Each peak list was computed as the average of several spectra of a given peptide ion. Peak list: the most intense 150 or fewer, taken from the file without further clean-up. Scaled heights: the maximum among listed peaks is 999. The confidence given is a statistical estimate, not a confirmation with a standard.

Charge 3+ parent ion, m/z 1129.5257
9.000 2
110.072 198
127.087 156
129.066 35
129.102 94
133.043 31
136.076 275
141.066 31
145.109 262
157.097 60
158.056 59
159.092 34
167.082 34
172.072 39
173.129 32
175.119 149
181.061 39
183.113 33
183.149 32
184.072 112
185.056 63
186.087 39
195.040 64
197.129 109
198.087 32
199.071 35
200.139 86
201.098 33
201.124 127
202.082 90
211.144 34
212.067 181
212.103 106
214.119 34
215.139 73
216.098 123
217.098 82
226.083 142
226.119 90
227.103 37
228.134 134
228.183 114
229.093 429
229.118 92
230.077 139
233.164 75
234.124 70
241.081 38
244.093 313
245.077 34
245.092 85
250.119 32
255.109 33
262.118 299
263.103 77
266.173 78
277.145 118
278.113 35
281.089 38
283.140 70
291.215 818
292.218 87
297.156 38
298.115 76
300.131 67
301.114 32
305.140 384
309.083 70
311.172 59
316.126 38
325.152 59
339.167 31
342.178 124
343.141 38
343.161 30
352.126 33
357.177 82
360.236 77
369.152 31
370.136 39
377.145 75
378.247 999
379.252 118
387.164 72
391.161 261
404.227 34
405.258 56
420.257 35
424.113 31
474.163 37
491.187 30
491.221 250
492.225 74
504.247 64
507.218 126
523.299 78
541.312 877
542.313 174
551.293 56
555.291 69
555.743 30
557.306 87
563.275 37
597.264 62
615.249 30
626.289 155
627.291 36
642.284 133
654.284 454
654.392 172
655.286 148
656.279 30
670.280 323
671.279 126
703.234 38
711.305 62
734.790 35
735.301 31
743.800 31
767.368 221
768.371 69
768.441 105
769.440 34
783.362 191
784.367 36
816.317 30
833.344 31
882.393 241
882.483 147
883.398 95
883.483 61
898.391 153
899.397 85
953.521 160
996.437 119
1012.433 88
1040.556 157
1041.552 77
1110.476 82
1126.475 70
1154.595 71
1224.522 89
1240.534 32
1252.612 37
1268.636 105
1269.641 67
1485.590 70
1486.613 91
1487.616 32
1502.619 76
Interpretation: [+144.1021]-C[+57.0215]W[+15.9949]YLDNNNFDIFNEINNSANNIYSK[+144.1021] (confidence 99%)
PTMs: an iTRAQ 4-plex tag on the N-terminus, carbamidomethylation on C1, oxidation on W2 and an iTRAQ 4-plex tag on K25; Chemical formula: C144[13C]6H216N38[15N]2O48S; Monoisotopic mass: 3385.5553 Da; Bond coverage: 18 of 24; Order taken from the database: N8-D10, I11-I15
Annotated peaks:
133.043: immonium C(cam)
136.076: immonium Y
145.109: whole tag
159.092: immonium W
184.072: int(NS-H2O)
186.087: int(AN)
200.139: int(IN-CO)
201.098: int(NN-CO)
201.124: int(LD-CO)
202.082: int(NS)
216.098: int(NE-CO)
226.083: int(NE-H2O)
228.134: int(IN)
229.093: int(NN)
229.118: int(LD)
230.077: int(DN)
234.124: int(NF-CO)
244.093: int(NE)
245.092: int(NE) M+1
262.118: int(NF)
263.103: int(FD)
277.145: a1+
291.215: y1+
292.218: y1+ M+1
298.115: int(NNS-H2O)
300.131: int(ANN)
305.140: b1+
316.126: int(NNS)
339.167: int(NEI-H2O)
342.178: int(INN)
343.141: int(NNN)
343.161: int(LDN)
357.177: int(NEI)
360.236: y2-H2O+
377.145: int(NFD)
378.247: y2+
379.252: y2+ M+1
387.164: int(NNSA)
391.161: int(FNE)
491.187: int(NNFD)
504.247: int(IFNE)
507.218: b2+
523.299: y3-H2O+
541.312: y3+
542.313: y3+ M+1
642.284: a3+
654.392: y4+
670.280: b3+
671.279: b3+ M+1
768.441: y5+
769.440: y5+ M+1
783.362: b4+
784.367: b4+ M+1
882.483: y6+
883.483: y6+ M+1
898.391: b5+
899.397: b5+ M+1
953.521: y7+
1012.433: b6+
1040.556: y8+
1041.552: y8+ M+1
1126.475: b7+
1154.595: y9+
1268.636: y10+
1269.641: y10+ M+1
1485.590: b10-NH3+
1486.613: b10-NH3+ M+1
1487.616: b10-NH3+ M+2
1502.619: b10+

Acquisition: The origin of the sample is Plasmodium falciparum. Spectra were acquired by HCD fragmentation.